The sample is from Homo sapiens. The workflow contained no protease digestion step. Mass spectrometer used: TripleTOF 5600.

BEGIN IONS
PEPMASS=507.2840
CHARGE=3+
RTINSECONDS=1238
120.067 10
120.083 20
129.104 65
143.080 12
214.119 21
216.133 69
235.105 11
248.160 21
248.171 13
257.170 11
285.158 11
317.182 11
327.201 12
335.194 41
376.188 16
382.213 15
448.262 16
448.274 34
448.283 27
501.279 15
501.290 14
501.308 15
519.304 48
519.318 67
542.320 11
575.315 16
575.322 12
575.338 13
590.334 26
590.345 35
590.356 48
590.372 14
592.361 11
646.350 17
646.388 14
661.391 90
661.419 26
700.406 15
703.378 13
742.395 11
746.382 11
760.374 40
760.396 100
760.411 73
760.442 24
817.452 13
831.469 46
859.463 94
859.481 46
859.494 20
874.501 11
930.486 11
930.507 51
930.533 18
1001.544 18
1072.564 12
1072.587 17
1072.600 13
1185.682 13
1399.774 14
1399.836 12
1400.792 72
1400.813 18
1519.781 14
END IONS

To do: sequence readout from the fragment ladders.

Precursor (3+) at m/z 507.2840: neutral mass 1518.830 Da.

y ladder (C-terminus first), start = water + proton (19.018):
y1 120.067: +101.049 = T
y2 248.160: +128.093 = K
y3 335.194: +87.034 = S
y4 448.274: +113.080 = L/I
y5 519.318: +71.044 = A
y6 590.356: +71.038 = A
y7 661.391: +71.035 = A
y8 760.442: +99.051 = V
y? 874.501: +114.059 = perhaps N, or G + G
How far from the last y ion to MH+? 645.34 = a stretch that the mass alone does not identify

Beginning at a proton (1.007), read the b ions from the N-terminus:
b? 575.322: +574.315 = a stretch that the mass alone does not identify
b? 646.350: +71.028 = A
b? 703.378: +57.028 = G
b? 760.396: +57.018 = G
b? 859.463: +99.067 = V
b? 930.507: +71.044 = A
b? 1001.544: +71.037 = A
b? 1072.587: +71.043 = A
b? 1185.682: +113.095 = L/I
b? 1400.792: +215.110 = a gap, perhaps K + S, or N + T, or Q + S
Step from the final b ion to the whole peptide (MH+ - H2O): 101.03 = T

Combined: <gap 574.315>AGGVAAALSKT. These steps give only the mass of each gap. Mass does not tell L from I, so L stands for either.

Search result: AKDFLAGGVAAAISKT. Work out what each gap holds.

- AKDFL: calculated 574.311, observed 574.315
Calculated mass 1518.841 Da; observed 1518.830 Da.

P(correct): 0.99
Peak assignments: 760.396 b8, 859.463 b9, 661.391 y7, 1400.792 b15, 216.133 internal-SK, 519.318 y5, 930.507 b10, 590.356 y6, 831.469 a9, 335.194 y3, 448.274 y4, 760.442 y8, 248.160 y2, 214.119 internal-GGV, 120.083 imm. F, 1001.544 b11, 1072.587 b12, 646.350 b6, 376.188 internal-DFL, 501.308 y5-H2O, 501.279 b11²⁺, 703.378 b7, 1185.682 b13, 327.201 internal-AAAI, 575.322 b5, 874.501 y10, 317.182 y3-H2O, 742.395 b8-H2O, 285.158 internal-AGGV, 120.067 y1